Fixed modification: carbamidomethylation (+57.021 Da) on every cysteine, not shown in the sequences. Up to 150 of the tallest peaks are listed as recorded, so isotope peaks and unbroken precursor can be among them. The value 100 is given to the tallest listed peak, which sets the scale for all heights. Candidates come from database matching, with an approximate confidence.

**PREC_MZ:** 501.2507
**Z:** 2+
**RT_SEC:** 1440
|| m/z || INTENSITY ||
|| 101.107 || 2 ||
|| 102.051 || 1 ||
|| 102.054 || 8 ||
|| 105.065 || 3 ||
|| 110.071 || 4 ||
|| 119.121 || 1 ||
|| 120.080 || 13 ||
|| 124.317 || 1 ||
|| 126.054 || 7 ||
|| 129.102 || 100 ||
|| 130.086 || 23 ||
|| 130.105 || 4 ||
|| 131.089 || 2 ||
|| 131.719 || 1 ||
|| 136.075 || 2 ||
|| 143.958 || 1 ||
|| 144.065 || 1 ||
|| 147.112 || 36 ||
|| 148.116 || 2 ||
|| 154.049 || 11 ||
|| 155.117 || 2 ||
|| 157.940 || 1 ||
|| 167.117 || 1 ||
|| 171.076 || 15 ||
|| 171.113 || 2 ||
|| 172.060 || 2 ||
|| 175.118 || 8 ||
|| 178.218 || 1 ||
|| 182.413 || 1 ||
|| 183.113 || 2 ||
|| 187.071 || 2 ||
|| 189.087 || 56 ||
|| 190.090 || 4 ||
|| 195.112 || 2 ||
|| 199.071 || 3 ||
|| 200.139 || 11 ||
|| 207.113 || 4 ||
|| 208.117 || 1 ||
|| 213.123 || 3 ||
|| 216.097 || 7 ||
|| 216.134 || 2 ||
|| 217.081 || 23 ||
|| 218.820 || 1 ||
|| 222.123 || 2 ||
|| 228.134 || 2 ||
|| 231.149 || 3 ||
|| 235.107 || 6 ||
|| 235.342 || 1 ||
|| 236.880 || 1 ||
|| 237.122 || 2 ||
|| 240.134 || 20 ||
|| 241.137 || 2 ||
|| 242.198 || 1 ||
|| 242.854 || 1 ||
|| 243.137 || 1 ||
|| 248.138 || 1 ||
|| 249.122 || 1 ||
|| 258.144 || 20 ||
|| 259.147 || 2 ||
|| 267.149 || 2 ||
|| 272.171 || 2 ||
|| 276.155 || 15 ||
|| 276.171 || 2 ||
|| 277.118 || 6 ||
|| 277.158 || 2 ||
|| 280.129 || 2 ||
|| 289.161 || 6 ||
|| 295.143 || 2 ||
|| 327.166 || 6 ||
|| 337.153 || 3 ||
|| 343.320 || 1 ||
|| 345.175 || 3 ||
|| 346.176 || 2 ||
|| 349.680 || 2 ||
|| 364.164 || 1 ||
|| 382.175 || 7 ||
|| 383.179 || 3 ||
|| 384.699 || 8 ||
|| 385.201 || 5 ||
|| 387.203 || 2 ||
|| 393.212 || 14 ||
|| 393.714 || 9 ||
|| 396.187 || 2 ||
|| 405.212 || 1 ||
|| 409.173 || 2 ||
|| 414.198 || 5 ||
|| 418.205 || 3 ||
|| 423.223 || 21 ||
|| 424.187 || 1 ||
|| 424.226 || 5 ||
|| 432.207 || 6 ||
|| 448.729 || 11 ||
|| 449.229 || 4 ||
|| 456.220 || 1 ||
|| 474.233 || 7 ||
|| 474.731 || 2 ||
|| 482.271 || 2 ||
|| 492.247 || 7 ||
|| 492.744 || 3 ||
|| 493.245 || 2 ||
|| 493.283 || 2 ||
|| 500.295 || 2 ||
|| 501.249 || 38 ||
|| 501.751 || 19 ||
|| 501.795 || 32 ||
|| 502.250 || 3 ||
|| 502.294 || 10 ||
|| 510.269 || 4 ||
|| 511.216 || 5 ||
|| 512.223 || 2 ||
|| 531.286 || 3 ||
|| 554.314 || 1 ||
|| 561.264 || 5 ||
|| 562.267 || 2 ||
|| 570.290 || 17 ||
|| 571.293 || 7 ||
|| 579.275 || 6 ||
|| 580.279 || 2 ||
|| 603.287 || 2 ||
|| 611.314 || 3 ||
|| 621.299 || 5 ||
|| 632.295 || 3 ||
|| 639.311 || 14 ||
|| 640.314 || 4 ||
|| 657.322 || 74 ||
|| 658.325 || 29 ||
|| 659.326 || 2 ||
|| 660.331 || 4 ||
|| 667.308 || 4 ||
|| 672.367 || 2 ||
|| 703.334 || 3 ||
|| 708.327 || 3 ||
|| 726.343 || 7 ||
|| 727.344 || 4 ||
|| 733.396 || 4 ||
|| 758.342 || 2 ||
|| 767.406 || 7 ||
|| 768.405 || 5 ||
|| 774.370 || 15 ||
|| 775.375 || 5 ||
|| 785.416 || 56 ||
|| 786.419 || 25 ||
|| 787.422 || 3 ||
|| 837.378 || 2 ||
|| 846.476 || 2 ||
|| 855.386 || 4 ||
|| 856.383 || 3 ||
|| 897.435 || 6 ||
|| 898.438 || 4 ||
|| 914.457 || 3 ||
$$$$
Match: SEKSFFEK
Reliability: almost certain
Modified residues: none
Chemical formula: C46H68N10O15
Monoisotopic mass: 1000.4866 Da
Matched intensity: 75%
Observed mass: 1000.487 Da
Order not fixed by the main ion series: none
What each peak is: imm. K 101.107, imm. E 102.054, imm. F 120.080, y1-H2O 129.102, y1-NH3 130.086, y1-H2O isotope 130.105, y1-NH3 isotope 131.089, y1 147.112, y1 isotope 148.116, a2 189.087, a2 isotope 190.090, b2-H2O 199.071, int(SF-CO) 207.113, int(SF-CO) isotope 208.117, int(KS) 216.134, b2 217.081, int(SF) 235.107, int(FE-CO) 249.122, y2-H2O 258.144, y2-H2O isotope 259.147, int(FF-CO) 267.149, y2 276.155, int(FE) 277.118, y2 isotope 277.158, int(FF) 295.143, b3-H2O 327.166, b3 345.175, int(SFF-H2O) 364.164, int(SFF) 382.175, int(SFF) isotope 383.179, y6-NH3 2+ 384.699, y6-NH3 2+ isotope 385.201, y6 2+ 393.212, y6 2+ isotope 393.714, y3-H2O 405.212, b4-H2O 414.198, y3 423.223, int(FFE) 424.187, y3 isotope 424.226, b4 432.207, y7-H2O 2+ 448.729, y7-H2O 2+ isotope 449.229, prec-H2O 2+ 492.247, prec-H2O 2+ isotope 492.744, prec-H2O 2+ 2nd isotope 493.245, prec 2+ 501.249, prec 2+ isotope 501.751, prec 2+ 2nd isotope 502.250, int(KSFF) 510.269, int(SFFE) 511.216, int(SFFE) isotope 512.223, b5-H2O 561.264, b5-H2O isotope 562.267, y4 570.290, y4 isotope 571.293, b5 579.275, b5 isotope 580.279, y5-H2O 639.311, y5-H2O isotope 640.314, y5 657.322, y5 isotope 658.325, y5 2nd isotope 659.326, b6-H2O 708.327, b6 726.343, b6 isotope 727.344, y6-H2O 767.406, y6-H2O isotope 768.405, y6 785.416, y6 isotope 786.419, y6 2nd isotope 787.422, b7-H2O 837.378, b7 855.386, b7 isotope 856.383, y7-NH3 897.435, y7-NH3 isotope 898.438, y7 914.457
Probably mixed in: NLNEINER (2+, m/z 501.25): y1 175.118, b2 228.134, y3 418.205, y4 531.286, y5 660.331, y6 774.370

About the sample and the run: The sample derives from Flavobacterium johnsoniae UW101. Experimental condition: strain: UW101; extract: SDS-PAGE gel bands, trypsin digest. Proteins were cut into peptides with trypsin. The data come from Orbitrap Fusion Lumos.